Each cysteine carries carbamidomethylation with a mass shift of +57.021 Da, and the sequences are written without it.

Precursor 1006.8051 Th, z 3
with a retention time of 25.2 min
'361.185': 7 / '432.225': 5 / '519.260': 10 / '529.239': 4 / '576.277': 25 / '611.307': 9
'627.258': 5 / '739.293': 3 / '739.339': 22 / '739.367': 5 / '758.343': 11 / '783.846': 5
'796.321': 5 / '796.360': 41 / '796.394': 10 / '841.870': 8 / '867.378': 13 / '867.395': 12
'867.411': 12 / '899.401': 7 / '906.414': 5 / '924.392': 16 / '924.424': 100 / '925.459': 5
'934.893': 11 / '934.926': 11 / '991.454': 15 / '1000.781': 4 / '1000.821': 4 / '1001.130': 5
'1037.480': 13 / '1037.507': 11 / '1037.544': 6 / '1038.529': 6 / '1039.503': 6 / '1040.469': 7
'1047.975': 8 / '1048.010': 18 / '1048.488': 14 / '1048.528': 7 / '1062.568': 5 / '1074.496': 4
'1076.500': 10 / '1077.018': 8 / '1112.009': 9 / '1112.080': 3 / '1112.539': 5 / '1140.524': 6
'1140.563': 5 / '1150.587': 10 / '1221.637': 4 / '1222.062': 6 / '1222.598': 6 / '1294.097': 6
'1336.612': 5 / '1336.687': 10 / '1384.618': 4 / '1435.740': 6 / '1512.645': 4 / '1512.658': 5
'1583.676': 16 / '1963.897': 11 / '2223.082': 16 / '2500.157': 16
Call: NHM[+15.9949]IVM[+15.9949]PDADLDQAVDALIGAGYGSAGER
Estimated probability: 0.99
Modified residues: oxidation on M3 and oxidation on M6 | Calculated mass: 3017.3859 Da | Error: +2.5 ppm | Bond coverage: 17 of 28 | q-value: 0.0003 | Neutral mass: 3017.393 Da | Stretches of unproven order: N1-V5, P7-D12, G27-R29
Fragment matches: 361.185 = y3 | 432.225 = y4 | 519.260 = y5 | 576.277 = y6 | 739.339 = y7 | 796.360 = y8 | 867.395 = y9 | 924.424 = y10 | 1037.507 = y11 | 1150.587 = y12 | 1221.637 = y13 | 1336.612 = y14 | 1435.740 = y15 | 611.307 = b5 | 758.343 = b6 | 1384.618 = b12 | 1512.645 = b13 | 1583.676 = b14 | 841.870 = b15++ | 899.401 = b16++ | 934.926 = b17++ | 991.454 = b18++ | 1048.010 = b19++ | 1076.500 = b20++ | 2223.082 = b21 | 1112.009 = b21++ | 1140.524 = b22++ | 1222.062 = b23++ | 2500.157 = b24 | 1294.097 = b25++ | 906.414 = y10-H2O | 783.846 = b14-NH3++ | 1963.897 = b18-H2O | 1039.503 = b19-NH3++ | 1000.781 = precursor-H2O+++ | 1001.130 = precursor-NH3+++ | 627.258 = int PDADLD | 1048.528 = b19++ 13C | 1077.018 = b20++ 13C

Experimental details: Recorded for this sample: organism: Mycobacterium bovis BCG; medium: Sauton medium; extract: SDS-PAGE gel band, in-gel trypsin digest. Proteins were cut into peptides with trypsin. Acquisition was done on TripleTOF 5600.